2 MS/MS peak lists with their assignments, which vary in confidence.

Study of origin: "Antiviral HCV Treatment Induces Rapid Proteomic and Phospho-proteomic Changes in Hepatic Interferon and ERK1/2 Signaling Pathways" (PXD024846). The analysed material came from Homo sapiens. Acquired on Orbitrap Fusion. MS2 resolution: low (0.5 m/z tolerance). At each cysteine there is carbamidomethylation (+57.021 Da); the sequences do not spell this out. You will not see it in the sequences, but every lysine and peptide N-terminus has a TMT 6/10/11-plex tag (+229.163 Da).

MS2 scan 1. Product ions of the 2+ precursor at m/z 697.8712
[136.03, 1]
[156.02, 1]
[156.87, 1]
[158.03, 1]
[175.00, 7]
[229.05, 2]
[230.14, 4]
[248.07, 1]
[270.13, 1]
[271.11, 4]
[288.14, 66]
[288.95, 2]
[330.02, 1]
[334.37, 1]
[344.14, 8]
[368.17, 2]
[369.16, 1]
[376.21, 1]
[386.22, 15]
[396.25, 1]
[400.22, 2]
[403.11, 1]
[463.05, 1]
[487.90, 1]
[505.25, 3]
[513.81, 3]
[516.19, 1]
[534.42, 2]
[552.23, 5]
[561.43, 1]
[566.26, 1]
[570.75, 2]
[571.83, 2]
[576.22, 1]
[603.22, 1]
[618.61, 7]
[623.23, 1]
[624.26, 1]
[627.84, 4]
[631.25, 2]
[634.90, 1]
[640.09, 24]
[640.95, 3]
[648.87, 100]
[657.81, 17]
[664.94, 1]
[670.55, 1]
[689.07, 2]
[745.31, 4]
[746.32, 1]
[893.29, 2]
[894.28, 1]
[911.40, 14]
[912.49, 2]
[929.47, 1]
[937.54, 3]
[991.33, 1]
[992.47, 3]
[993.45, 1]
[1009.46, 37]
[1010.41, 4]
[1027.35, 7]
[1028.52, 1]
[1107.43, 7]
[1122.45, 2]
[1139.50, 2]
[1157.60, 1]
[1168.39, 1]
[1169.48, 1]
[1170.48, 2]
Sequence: RPS[Phospho]AASIDLR - likely; or RPSAAS[Phospho]IDLR - long shot
Same sequence; the site is what is uncertain.
Taxon: Homo sapiens
Peak assignments (best match): y1+ at 175.00, y2+ at 288.14, y7+ at 745.31, y9+ at 1009.46, b1+ at 386.22, b7+ at 992.47, b8+ at 1107.43, y2-NH3+ at 271.11, y9-H3PO4+ at 911.40, b3-H3PO4+ at 552.23, p-H3PO4++ at 648.87, y7+ M+1 at 746.32, y9-H3PO4+ M+1 at 912.49, b7+ M+1 at 993.45, y9+ M+1 at 1010.41

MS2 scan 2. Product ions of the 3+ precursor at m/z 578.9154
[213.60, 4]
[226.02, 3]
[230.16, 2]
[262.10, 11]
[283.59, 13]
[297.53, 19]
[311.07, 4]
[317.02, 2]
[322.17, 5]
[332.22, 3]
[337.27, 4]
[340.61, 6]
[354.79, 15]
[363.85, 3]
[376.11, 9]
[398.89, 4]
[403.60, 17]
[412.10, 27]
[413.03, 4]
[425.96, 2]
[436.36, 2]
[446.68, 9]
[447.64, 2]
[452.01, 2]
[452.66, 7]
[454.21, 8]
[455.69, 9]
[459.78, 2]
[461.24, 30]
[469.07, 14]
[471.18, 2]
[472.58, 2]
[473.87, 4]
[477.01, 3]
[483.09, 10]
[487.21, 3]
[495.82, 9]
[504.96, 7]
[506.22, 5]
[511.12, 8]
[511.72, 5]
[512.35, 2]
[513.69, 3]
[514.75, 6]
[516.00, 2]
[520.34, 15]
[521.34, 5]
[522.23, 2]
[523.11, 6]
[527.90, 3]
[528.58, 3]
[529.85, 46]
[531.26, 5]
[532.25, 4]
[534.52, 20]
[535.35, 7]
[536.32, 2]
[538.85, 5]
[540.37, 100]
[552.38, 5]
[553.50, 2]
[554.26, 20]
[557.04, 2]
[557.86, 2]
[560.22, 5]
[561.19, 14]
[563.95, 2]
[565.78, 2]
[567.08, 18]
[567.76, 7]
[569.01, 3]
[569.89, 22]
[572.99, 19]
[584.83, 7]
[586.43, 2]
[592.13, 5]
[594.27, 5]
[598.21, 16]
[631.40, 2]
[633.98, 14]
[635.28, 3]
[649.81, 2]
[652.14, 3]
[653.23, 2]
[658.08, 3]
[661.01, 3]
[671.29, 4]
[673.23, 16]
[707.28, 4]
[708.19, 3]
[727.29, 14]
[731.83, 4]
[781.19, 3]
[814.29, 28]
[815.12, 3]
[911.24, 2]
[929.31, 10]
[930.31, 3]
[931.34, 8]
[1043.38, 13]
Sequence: SHS[Phospho]ANDSEEFFR - likely; or S[Phospho]HSANDSEEFFR - long shot
Same sequence; the site is what is uncertain.
Taxon: Homo sapiens
Peak assignments (best match): y2+ at 322.17, y3+ at 469.07, y4+ at 598.21, y5+ at 727.29, y6+ at 814.29, y7+ at 929.31, y8+ at 1043.38, b2+ at 454.21, b5++ at 403.60, b6++ at 461.24, b9++ at 633.98, b3-H3PO4+ at 523.11, b3-H3PO4++ at 262.10, b4-H3PO4+ at 594.27, b4-H3PO4++ at 297.53, b5-H3PO4++ at 354.79, b6-H3PO4++ at 412.10, b7-H3PO4++ at 455.69, b7-H2O++ at 495.82, b8-H3PO4++ at 520.34, b9-H3PO4++ at 584.83, b11-H3PO4++ at 731.83, p-H2O+++ at 572.99, y6+ M+1 at 815.12, y7+ M+1 at 930.31